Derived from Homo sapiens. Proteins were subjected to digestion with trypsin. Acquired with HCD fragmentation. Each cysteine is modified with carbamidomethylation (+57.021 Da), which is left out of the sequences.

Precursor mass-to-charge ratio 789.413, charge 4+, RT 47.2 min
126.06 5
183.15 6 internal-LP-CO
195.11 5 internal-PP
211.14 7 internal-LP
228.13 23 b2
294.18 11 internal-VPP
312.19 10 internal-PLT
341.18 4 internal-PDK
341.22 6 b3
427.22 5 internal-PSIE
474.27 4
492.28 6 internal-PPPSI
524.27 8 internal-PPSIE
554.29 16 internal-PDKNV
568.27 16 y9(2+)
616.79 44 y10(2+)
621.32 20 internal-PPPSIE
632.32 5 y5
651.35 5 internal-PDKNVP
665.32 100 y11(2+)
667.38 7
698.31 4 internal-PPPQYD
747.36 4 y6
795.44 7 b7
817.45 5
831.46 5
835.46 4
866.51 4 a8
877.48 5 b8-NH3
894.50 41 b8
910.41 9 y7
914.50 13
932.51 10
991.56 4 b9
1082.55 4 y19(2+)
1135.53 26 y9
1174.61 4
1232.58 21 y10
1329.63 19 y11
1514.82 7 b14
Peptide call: INLPDKNVPPPSIEPLTPPPQYDEVQEK (confidence 0.90)